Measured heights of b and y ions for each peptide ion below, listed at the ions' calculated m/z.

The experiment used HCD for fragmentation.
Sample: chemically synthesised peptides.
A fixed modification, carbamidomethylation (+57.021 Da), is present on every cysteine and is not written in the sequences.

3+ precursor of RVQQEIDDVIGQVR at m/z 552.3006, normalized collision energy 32
175.12	110	y1
256.18	40	b2
256.65	30	b4^2
274.19	30	y2
286.68	60	y5^2
321.17	90	b5^2
377.71	30	b6^2
384.24	130	b3
402.25	90	y3
435.23	20	b7^2
459.27	999	y4
492.74	30	b8^2
512.29	150	b4
572.35	859	y5
641.34	490	b5
671.42	100	y6
754.42	100	b6
786.45	100	y7
869.45	90	b7
901.47	200	y8
984.47	679	b8
1014.56	20	y9
1083.54	240	b9

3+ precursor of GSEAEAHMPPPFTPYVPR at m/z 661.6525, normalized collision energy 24
145.06	20	b2
272.17	40	y2
274.10	10	b3
316.18	599	y5^2
345.14	20	b4
366.71	200	y6^2
371.24	50	y3
407.16	30	b8^2
455.69	210	b9^2
474.18	10	b5
488.77	10	y8^2
504.22	330	b10^2
534.30	100	y4
537.29	170	y9^2
552.74	240	b11^2
585.82	140	y10^2
626.28	120	b12^2
631.36	999	y5
651.34	20	y11^2
676.80	220	b13^2
682.28	40	b7
732.40	280	y6
755.39	10	y13^2
813.32	280	b8
819.91	20	y14^2
855.43	60	y15^2
879.47	150	y7
910.37	140	b9
919.95	30	y16^2
976.53	260	y8
1007.43	50	b10
1073.58	50	y9
1170.63	40	y10
1251.55	100	b12
1352.59	100	b13

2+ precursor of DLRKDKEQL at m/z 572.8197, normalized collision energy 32
260.16	190	y2
378.72	180	b6^2
385.22	80	b3
443.24	170	b7^2
458.76	270	y7^2
507.27	909	b8^2
513.31	70	b4
515.31	999	y8^2
628.34	230	b5
756.44	310	b6
885.48	440	b7

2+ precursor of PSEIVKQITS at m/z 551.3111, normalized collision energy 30
106.05	250	y1
185.09	826	b2
207.10	999	y2
314.13	980	b3
320.18	58	y3
391.72	230	b7^2
427.22	941	b4
448.27	269	b8^2
498.79	423	b9^2
526.29	807	b5
576.34	557	y5
654.38	288	b6
675.40	596	y6
782.44	403	b7
788.49	288	y7
895.52	461	b8
917.53	384	y8
996.57	58	b9
1004.56	538	y9

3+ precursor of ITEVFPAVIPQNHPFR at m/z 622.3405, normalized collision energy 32
175.12	20	y1
215.14	100	b2
344.18	100	b3
419.24	70	y3
443.25	60	b4
448.23	190	y7^2
504.77	70	y8^2
554.31	20	y9^2
556.30	20	y4
589.83	40	y10^2
638.35	300	y11^2
670.34	20	y5
711.89	110	y12^2
798.40	20	y6
876.47	10	y15^2
895.45	999	y7
1008.54	190	y8
1107.61	80	y9
1178.64	70	y10
1275.70	140	y11

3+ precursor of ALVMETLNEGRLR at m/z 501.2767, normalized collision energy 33
175.12	80	y1
185.13	250	b2
251.17	20	y4^2
284.20	60	b3
288.20	20	y2
372.71	20	y6^2
429.25	30	y7^2
479.78	200	y8^2
544.30	370	y9^2
609.82	959	y10^2
659.35	999	y11^2
715.89	40	y12^2
744.41	30	y6

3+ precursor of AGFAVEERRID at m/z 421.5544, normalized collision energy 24
129.07	80	b2
276.13	30	b3
280.17	20	y4^2
344.69	50	y5^2
409.21	30	y6^2
458.75	230	y7^2
494.26	699	y8^2
567.80	659	y9^2
596.31	999	y10^2